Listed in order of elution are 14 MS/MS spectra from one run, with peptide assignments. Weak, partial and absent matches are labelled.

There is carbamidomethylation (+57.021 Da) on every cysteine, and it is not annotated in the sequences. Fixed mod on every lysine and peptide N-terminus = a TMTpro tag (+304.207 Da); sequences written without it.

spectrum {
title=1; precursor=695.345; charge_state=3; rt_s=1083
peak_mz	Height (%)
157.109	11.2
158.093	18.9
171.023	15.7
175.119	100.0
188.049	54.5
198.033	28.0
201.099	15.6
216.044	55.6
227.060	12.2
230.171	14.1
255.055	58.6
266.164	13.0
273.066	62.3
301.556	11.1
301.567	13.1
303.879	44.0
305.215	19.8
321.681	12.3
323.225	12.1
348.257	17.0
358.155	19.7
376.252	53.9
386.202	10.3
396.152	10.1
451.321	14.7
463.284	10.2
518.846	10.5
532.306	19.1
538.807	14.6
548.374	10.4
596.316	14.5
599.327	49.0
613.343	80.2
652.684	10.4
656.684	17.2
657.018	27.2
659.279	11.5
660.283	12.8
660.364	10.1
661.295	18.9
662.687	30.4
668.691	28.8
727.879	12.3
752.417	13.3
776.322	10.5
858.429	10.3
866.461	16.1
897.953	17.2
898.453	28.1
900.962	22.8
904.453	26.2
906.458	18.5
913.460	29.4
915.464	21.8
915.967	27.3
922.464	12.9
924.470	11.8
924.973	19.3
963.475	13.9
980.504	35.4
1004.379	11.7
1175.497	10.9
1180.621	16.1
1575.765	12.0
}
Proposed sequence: ASS[Phospho]QESINNRPNNLR
Conf.: very high
Intensity explained: 36%
Source protein: Potassium channel subfamily K member 10 (Kcnk10, Q8BUW1)
Taxon: Mus musculus
Residues the ladder does not order: Q4-E5, S6-R10, P11-L14
Ions assigned:
175.119 → y1
613.343 → y5
599.327 → y10²⁺
727.879 → y12²⁺
376.252 → b1
463.284 → b2
157.109 → y1-H2O
158.093 → y1-NH3
596.316 → y5-NH3
752.417 → y6-NH3
866.461 → y7-NH3
980.504 → y8-NH3
1180.621 → y10-NH3
532.306 → b3-H3PO4
660.364 → b4-H3PO4
348.257 → a1
662.687 → p-H3PO4³⁺
305.215 → intact tag

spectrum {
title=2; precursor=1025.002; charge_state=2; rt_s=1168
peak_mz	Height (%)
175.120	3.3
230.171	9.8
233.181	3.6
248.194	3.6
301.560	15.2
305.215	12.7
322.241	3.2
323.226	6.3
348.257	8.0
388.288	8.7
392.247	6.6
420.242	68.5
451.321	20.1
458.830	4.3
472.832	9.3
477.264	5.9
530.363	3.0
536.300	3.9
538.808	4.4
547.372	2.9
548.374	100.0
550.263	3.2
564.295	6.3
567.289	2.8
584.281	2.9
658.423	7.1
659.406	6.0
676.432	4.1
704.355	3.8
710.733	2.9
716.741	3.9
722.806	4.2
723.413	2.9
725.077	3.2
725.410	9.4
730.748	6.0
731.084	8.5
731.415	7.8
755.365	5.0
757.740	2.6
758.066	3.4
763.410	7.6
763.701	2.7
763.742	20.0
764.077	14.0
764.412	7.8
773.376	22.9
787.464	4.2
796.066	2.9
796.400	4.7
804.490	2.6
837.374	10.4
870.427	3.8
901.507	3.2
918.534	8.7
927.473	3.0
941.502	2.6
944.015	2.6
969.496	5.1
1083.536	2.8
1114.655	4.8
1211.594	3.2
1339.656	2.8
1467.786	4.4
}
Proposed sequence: none found

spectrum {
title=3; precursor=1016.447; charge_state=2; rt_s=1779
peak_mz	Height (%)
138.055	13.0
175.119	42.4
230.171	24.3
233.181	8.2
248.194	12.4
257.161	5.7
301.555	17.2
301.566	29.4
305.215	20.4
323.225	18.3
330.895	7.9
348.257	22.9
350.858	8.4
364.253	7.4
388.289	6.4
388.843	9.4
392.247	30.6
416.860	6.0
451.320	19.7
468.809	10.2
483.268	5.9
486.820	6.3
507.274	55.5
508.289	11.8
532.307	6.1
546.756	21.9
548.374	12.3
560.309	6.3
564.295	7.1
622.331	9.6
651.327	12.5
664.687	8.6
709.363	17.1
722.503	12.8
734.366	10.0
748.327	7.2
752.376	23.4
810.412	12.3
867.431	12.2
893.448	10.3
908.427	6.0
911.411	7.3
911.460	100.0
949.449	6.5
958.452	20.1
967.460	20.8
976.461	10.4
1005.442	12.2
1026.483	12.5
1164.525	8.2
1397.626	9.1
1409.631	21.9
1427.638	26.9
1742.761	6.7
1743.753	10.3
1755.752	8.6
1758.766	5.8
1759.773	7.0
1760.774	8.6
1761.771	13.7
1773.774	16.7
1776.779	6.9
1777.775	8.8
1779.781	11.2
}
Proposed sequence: SDGSTSS[Phospho]DTTSNSFVR
Conf.: moderate
Other contenders: SDGSTS[Phospho]SDTTSNSFVR, very low
Ions assigned, taking the likeliest candidate:
175.119 → y1
508.289 → y4
622.331 → y5
709.363 → y6
810.412 → y7
911.460 → y8
1026.483 → y9
392.247 → b1
507.274 → b2
564.295 → b3
651.327 → b4
752.376 → b5
257.161 → y2-NH3
893.448 → y8-H2O
1427.638 → y14-H3PO4
734.366 → b5-H2O
908.427 → b7-H3PO4
364.253 → a1
967.460 → p-H3PO4²⁺
305.215 → intact tag

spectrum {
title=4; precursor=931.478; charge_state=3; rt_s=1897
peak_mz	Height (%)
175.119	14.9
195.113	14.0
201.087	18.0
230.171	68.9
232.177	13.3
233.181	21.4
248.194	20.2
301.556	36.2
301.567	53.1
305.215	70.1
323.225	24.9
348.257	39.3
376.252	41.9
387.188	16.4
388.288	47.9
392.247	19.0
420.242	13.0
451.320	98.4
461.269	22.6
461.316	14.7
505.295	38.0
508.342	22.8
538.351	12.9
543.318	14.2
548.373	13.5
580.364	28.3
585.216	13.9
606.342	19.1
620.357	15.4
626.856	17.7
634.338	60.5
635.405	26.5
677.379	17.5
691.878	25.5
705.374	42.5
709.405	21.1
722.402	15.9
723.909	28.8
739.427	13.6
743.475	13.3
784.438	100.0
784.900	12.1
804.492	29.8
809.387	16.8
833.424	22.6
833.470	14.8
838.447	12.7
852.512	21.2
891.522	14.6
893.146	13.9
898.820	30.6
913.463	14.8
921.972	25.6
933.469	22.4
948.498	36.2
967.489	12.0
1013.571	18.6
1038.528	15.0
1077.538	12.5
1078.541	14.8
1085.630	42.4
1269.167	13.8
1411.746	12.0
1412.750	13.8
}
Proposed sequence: RS[Phospho]PASIDRQNTQSDISGSGK
Conf.: moderate
Other contenders: RSPAS[Phospho]IDRQNTQSDISGSGK, very low
Source protein: Signal-induced proliferation-associated 1-like protein 1 (Sipa1l1, Q8C0T5)
Taxon: Mus musculus
Ions assigned, taking the likeliest candidate:
451.320 → y1
508.342 → y2
739.427 → y5
852.512 → y6
461.316 → b1
722.402 → y5-NH3
1013.571 → b7-H3PO4
921.972 → b14-H3PO4²⁺
898.820 → p-H3PO4³⁺
387.188 → ASID internal
305.215 → intact tag

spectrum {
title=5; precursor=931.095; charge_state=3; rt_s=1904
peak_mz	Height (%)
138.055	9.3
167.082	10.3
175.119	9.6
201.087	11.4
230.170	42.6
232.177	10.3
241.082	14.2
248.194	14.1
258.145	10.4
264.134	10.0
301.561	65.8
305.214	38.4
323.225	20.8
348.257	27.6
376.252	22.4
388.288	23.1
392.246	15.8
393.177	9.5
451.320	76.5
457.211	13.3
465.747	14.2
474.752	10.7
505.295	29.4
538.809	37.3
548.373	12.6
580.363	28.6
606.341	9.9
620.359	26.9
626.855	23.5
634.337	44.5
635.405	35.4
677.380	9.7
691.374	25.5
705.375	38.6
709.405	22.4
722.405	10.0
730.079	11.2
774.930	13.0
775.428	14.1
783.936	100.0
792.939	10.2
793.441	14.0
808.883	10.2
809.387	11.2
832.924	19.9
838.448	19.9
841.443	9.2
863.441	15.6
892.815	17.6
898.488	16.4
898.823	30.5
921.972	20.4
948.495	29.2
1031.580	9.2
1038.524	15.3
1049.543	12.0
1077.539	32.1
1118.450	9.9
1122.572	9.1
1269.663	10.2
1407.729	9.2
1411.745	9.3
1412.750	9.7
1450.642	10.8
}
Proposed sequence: not identified

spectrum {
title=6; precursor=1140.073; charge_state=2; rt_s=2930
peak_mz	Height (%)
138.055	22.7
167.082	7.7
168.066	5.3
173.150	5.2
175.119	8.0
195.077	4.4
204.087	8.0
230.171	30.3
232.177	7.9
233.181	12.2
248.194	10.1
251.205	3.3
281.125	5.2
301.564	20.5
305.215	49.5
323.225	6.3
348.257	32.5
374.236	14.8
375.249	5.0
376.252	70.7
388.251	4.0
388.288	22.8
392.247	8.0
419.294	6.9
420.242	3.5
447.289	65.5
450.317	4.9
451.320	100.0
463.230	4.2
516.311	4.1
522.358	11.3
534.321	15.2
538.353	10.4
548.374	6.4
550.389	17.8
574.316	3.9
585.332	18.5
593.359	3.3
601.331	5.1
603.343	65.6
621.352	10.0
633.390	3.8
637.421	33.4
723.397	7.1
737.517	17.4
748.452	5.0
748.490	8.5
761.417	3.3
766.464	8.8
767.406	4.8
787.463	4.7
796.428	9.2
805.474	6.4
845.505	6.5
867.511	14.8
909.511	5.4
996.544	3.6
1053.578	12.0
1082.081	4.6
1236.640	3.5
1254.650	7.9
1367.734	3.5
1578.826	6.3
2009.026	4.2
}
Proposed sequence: AASS[Phospho]PNLSNGETESVK
Conf.: very high
Intensity explained: 58%
Residues the ladder does not order: P5-N6, S8-N9, G10-E11
Ions assigned:
451.320 → y1
550.389 → y2
637.421 → y3
766.464 → y4
867.511 → y5
1053.578 → y7
1254.650 → y9
1367.734 → y10
1578.826 → y12
376.252 → b1
447.289 → b2
534.321 → b3
748.452 → y4-H2O
1236.640 → y9-H2O
516.311 → b3-H2O
603.343 → b4-H3PO4
348.257 → a1
419.294 → a2
305.215 → intact tag

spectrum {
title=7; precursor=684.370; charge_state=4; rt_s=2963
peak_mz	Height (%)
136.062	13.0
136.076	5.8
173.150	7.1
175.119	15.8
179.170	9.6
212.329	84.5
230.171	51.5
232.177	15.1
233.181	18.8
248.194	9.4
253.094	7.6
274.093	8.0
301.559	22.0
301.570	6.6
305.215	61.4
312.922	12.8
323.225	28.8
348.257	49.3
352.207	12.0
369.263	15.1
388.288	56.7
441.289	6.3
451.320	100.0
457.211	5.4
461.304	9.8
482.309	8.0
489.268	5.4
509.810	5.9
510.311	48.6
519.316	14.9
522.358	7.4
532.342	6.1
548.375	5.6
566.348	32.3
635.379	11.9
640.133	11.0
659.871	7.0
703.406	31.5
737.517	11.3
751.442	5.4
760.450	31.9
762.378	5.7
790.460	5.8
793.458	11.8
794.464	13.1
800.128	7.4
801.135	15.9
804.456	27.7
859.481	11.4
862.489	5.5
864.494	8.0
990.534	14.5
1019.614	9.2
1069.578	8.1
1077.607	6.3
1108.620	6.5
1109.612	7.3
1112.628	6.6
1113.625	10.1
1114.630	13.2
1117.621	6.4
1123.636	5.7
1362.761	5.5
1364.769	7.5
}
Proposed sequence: KSGS[Phospho]S[Phospho]PKWTHDK
Conf.: high
Other contenders: KS[Phospho]GSS[Phospho]PKWTHDK, very low
Intensity explained: 33%
Source protein: Bcl-2-associated transcription factor 1 (Bclaf1, Q8K019)
Taxon: Mus musculus
Residues the ladder does not order: S2-G3, P6-K7
Ions assigned, taking the likeliest candidate:
451.320 → y1
566.348 → y2
703.406 → y3
352.207 → y3²⁺
804.456 → y4
990.534 → y5
760.450 → y7²⁺
737.517 → b1
369.263 → b1²⁺
441.289 → b3²⁺
751.442 → y7-H2O²⁺
659.871 → p-H3PO4⁴⁺
1069.578 → PKWTHD internal
305.215 → intact tag

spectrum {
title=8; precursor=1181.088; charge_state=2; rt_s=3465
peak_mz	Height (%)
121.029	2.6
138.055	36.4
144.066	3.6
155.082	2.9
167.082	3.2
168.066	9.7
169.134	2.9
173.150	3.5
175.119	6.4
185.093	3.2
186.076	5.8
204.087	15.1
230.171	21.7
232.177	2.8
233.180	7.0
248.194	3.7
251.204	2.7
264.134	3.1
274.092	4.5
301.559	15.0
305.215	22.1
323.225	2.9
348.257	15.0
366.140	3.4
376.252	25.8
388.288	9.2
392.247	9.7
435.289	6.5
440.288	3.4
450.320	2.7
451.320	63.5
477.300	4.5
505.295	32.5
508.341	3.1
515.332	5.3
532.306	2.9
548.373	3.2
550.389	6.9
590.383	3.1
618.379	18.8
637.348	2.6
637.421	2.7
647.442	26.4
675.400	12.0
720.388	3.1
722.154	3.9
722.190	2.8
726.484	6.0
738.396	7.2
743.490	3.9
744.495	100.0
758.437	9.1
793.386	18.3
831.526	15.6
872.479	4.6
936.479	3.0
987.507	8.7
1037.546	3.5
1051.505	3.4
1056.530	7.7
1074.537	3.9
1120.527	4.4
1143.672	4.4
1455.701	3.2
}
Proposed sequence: AELGM[Oxidation]NDS[Phospho]PSQSPPVK
Conf.: very high
Intensity explained: 60%
Residues the ladder does not order: M5-N6, P9-Q11
Ions assigned:
451.320 → y1
550.389 → y2
647.442 → y3
744.495 → y4
831.526 → y5
1143.672 → y8
376.252 → b1
505.295 → b2
618.379 → b3
675.400 → b4
936.479 → b6
1051.505 → b7
726.484 → y4-H2O
758.437 → b5-CH4SO
872.479 → b6-CH4SO
987.507 → b7-CH4SO
1120.527 → b8-H3PO4
348.257 → a1
477.300 → a2
590.383 → a3
167.082 → PS-H2O internal
185.093 → PS internal
305.215 → intact tag

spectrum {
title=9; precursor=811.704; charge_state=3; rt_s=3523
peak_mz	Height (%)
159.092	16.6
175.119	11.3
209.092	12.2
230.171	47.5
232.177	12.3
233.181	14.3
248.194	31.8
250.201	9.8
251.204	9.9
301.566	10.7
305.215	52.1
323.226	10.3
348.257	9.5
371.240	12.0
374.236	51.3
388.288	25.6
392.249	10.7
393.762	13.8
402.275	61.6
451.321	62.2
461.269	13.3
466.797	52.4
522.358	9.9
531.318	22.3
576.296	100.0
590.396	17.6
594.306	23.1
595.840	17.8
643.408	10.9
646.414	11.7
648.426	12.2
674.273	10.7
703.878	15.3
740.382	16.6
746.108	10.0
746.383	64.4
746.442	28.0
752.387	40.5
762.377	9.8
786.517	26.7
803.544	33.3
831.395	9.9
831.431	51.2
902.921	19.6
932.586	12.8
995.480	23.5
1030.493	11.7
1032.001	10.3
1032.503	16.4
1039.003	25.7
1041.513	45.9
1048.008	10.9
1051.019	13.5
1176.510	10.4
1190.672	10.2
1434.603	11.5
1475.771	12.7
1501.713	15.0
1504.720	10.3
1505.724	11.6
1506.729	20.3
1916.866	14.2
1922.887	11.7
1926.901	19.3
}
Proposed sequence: SS[Phospho]DWS[Phospho]SEEEEPVRK
Conf.: low
Other contenders: S[Phospho]SDWS[Phospho]SEEEEPVRK, very low
Source protein: Atlastin-1 (Atl1, Q8BH66)
Taxon: Mus musculus
Ions assigned, taking the likeliest candidate:
451.321 → y1
803.544 → y4
402.275 → y4²⁺
932.586 → y5
466.797 → y5²⁺
531.318 → y6²⁺
1190.672 → y7
595.840 → y7²⁺
703.878 → y9²⁺
392.249 → b1
674.273 → b3
590.396 → y2-NH3
786.517 → y4-NH3
393.762 → y4-NH3²⁺
1475.771 → y10-H3PO4
831.431 → y11-H3PO4²⁺
461.269 → b2-H3PO4
576.296 → b3-H3PO4
762.377 → b4-H3PO4
159.092 → Imm-W
305.215 → intact tag

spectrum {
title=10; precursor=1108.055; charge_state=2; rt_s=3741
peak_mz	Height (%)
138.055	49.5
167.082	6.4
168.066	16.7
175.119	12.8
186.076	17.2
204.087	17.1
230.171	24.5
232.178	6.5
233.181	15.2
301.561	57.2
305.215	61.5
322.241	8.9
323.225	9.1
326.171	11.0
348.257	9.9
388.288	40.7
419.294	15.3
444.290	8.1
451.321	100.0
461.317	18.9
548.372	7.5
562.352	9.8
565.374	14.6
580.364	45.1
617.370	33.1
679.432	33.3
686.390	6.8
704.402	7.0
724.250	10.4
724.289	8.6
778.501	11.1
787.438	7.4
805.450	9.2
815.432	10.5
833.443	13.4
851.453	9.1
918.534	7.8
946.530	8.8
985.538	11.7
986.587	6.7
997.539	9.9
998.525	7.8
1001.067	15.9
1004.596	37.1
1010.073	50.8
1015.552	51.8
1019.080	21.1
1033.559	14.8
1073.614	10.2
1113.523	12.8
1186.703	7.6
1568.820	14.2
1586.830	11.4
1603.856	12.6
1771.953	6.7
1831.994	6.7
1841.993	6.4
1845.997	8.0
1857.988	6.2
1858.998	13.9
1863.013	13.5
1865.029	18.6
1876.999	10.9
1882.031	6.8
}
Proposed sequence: RSS[Phospho]SELS[Phospho]PEVVEK
Conf.: low
Other contenders: RSSS[Phospho]ELS[Phospho]PEVVEK, very low; RS[Phospho]SSELS[Phospho]PEVVEK, very low
Source protein: Serine/arginine repetitive matrix protein 2 (Srrm2, Q8BTI8)
Taxon: Mus musculus
Ions assigned, taking the likeliest candidate:
451.321 → y1
580.364 → y2
679.432 → y3
778.501 → y4
1004.596 → y6
461.317 → b1
562.352 → y2-H2O
986.587 → y6-H2O
1073.614 → y7-H3PO4
1186.703 → y8-H3PO4
617.370 → b3-H3PO4
704.402 → b4-H3PO4
833.443 → b5-H3PO4
946.530 → b6-H3PO4
1113.523 → b7-H3PO4
326.171 → PEV internal
305.215 → intact tag

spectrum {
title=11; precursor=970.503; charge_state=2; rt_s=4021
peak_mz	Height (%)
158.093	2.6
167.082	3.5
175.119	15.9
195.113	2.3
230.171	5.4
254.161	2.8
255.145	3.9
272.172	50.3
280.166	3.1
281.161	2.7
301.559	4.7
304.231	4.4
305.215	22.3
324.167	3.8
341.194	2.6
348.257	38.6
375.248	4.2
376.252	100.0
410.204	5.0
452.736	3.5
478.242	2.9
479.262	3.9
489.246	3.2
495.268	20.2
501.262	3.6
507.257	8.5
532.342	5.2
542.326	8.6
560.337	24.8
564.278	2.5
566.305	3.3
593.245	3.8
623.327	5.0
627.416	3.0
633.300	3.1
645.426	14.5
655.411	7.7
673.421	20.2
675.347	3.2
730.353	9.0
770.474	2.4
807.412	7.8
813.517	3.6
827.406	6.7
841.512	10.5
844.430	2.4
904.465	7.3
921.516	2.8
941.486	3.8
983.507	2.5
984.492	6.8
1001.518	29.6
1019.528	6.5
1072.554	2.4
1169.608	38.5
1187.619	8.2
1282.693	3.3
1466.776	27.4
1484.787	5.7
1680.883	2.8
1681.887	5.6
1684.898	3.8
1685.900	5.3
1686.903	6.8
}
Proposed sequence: APSLPAPPPSGAPGS[Phospho]PR
Conf.: very high
Intensity explained: 80%
Source protein: Ankyrin repeat domain 34A (Ankrd34a, B2RW11)
Taxon: Mus musculus
Residues the ladder does not order: P2-S3, P7-A12, P13-S15
Ions assigned:
175.119 → y1
272.172 → y2
593.245 → y5
376.252 → b1
560.337 → b3
673.421 → b4
770.474 → b5
841.512 → b6
158.093 → y1-NH3
254.161 → y2-H2O
255.145 → y2-NH3
341.194 → y3-H3PO4
495.268 → y5-H3PO4
566.305 → y6-H3PO4
623.327 → y7-H3PO4
807.412 → y9-H3PO4
904.465 → y10-H3PO4
452.736 → y10-H3PO4²⁺
1001.518 → y11-H3PO4
501.262 → y11-H3PO4²⁺
1072.554 → y12-H3PO4
1169.608 → y13-H3PO4
1282.693 → y14-H3PO4
1466.776 → y16-H3PO4
542.326 → b3-H2O
655.411 → b4-H2O
348.257 → a1
532.342 → a3
645.426 → a4
813.517 → a6
921.516 → p-H3PO4²⁺
195.113 → PP internal
410.204 → PPSGA internal
507.257 → PPPSGA internal
305.215 → intact tag

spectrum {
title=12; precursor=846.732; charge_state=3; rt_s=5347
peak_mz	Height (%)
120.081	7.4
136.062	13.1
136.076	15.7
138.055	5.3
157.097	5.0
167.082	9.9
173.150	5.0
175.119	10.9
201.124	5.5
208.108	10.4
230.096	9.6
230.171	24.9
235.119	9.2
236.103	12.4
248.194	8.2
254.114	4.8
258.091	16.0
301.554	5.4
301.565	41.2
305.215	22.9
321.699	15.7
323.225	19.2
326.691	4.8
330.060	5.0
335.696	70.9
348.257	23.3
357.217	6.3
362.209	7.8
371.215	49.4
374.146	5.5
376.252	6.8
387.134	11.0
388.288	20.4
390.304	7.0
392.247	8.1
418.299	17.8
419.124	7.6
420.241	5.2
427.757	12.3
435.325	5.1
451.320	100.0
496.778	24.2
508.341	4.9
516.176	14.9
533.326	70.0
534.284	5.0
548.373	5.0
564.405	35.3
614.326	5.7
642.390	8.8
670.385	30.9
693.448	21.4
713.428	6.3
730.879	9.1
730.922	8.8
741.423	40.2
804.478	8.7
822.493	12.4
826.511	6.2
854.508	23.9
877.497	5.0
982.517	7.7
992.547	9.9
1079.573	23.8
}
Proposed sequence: LDHALSS[Phospho]PSS[Phospho]PCEEIK
Conf.: low
Other contenders: LDHALS[Phospho]S[Phospho]PSSPCEEIK, very low; LDHALSS[Phospho]PS[Phospho]SPCEEIK, very low; LDHALS[Phospho]SPSS[Phospho]PCEEIK, very low
Source protein: Phytanoyl-CoA hydroxylase-interacting protein-like (Phyhipl, Q8BGT8)
Taxon: Mus musculus
Ions assigned, taking the likeliest candidate:
451.320 → y1
564.405 → y2
693.448 → y3
822.493 → y4
982.517 → y5
1079.573 → y6
418.299 → b1
533.326 → b2
670.385 → b3
335.696 → b3²⁺
741.423 → b4
371.215 → b4²⁺
854.508 → b5
427.757 → b5²⁺
804.478 → y4-H2O
326.691 → b3-H2O²⁺
362.209 → b4-H2O²⁺
390.304 → a1
642.390 → a3
713.428 → a4
826.511 → a5
201.124 → LS internal
230.096 → PC-CO internal
258.091 → PC internal
387.134 → PCE internal
419.124 → CEE internal
516.176 → PCEE internal
305.215 → intact tag

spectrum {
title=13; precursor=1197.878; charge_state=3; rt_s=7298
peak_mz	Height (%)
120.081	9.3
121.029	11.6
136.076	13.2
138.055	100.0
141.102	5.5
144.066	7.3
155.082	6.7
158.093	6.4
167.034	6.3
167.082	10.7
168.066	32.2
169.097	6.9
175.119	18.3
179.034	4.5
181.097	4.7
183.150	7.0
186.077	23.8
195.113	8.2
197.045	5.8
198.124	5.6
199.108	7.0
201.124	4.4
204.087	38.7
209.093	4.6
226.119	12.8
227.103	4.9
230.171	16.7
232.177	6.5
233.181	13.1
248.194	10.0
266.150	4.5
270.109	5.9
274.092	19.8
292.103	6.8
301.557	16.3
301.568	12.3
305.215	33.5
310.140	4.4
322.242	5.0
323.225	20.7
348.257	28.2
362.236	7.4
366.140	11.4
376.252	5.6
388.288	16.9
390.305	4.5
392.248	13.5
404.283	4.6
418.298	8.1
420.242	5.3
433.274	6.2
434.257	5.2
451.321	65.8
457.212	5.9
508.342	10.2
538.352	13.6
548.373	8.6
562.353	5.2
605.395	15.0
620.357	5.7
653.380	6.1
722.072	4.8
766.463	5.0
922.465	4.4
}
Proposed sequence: unidentified

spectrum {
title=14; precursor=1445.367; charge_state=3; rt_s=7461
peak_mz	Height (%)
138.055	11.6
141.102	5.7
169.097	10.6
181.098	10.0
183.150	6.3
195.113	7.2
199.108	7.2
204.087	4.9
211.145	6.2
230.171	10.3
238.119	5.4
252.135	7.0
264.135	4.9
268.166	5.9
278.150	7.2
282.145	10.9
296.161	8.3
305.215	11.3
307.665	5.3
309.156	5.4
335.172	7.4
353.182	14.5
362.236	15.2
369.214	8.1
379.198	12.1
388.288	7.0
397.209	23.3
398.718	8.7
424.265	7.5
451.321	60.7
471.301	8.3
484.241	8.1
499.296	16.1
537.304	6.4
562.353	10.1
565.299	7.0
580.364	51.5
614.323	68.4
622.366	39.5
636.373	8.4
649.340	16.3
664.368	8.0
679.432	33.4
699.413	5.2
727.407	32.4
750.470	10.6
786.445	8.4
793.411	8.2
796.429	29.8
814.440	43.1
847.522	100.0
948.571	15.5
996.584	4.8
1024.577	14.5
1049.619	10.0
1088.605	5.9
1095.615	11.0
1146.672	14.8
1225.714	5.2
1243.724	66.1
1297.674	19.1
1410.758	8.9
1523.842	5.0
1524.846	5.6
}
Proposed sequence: none found

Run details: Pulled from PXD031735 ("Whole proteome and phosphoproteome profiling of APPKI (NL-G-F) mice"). Sample from Mus musculus. Conditions of this sample: material: brain. Peptides were generated by digestion with trypsin. How were the spectra acquired? On Q Exactive HF, using HCD.